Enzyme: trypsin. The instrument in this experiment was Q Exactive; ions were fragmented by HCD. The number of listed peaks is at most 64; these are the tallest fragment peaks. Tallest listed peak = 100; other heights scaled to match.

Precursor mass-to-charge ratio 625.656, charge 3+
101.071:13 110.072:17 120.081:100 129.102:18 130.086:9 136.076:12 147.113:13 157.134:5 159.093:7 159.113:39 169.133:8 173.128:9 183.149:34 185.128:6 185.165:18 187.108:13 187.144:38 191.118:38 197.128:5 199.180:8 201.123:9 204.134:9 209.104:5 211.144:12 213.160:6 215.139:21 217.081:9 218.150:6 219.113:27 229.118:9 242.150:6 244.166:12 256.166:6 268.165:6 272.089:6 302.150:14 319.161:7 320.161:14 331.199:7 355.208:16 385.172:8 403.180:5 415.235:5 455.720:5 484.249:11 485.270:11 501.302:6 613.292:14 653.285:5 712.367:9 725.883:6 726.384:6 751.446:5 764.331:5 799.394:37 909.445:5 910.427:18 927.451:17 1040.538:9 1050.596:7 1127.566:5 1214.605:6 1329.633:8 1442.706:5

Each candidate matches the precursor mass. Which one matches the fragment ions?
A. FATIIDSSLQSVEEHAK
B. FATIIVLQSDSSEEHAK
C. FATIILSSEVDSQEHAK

Option A. How many b and y ions match? 15 for A, 9 for B and 8 for C.

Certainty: high, 99%
Ions assigned:
- 147.113: y1
- 218.150: y2
- 355.208: y3
- 484.249: y4
- 613.292: y5
- 712.367: y6
- 799.394: y7
- 927.451: y8
- 1040.538: y9
- 1127.566: y10
- 1214.605: y11
- 1329.633: y12
- 1442.706: y13
- 219.113: b2
- 320.161: b3
- 129.102: y1-H2O
- 130.086: y1-NH3
- 201.123: y2-NH3
- 909.445: y8-H2O
- 910.427: y8-NH3
- 455.720: y8-NH3^2+
- 302.150: b3-H2O
- 415.235: b4-H2O
- 191.118: a2
- 159.113: internal SV-CO
- 187.108: internal SV
- 187.144: internal TI-CO
- 197.128: internal TI-H2O
- 209.104: internal HA
- 215.139: internal TI
- 229.118: internal ID
- 242.150: internal LQ
- 403.180: internal IDSS
- 101.071: Imm-Q
- 110.072: Imm-H
- 120.081: Imm-F